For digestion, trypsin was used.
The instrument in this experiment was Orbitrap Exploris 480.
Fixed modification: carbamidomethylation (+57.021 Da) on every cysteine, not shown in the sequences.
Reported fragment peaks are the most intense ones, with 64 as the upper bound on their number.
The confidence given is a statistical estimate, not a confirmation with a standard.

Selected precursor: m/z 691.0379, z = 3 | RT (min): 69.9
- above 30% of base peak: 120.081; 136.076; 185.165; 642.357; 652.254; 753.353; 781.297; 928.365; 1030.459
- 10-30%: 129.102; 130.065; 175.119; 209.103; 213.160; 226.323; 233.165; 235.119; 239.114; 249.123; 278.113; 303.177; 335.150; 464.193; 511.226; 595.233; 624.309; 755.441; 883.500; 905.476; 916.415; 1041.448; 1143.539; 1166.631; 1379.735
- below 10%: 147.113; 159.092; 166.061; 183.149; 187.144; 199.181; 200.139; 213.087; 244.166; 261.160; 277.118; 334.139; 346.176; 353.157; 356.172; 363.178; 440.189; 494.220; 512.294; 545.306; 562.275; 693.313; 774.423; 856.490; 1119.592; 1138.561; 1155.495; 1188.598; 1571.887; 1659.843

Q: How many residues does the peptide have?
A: Residue count: 17.

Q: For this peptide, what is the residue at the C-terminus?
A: That is arginine (R).

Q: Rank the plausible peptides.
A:
* VLAQPHQMPWQLPLEQR: confident

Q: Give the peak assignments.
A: 159.092 = W immonium, 175.119 = y1, 185.165 = a2, 213.160 = b2, 303.177 = y2, 363.178 = internal-QPH, 494.220 = internal-PHQM, 545.306 = y4, 642.357 = y5, 755.441 = y6, 774.423 = b7, 883.500 = y7, 1166.631 = y9, 1188.598 = b10, 1659.843 = y13
Apparently also in the isolation window: THNSALEYNIFEGMECR, 3+, precursor 690.97. Ions: 239.114 = b2, 335.150 = y2, 353.157 = b3, 440.189 = b4, 464.193 = y3, 511.226 = b5, 595.233 = y4, 624.309 = b6, 652.254 = y5, 753.353 = b7, 781.297 = y6, 916.415 = b8, 928.365 = y7, 1030.459 = b9, 1041.448 = y8, 1143.539 = b10, 1155.495 = y9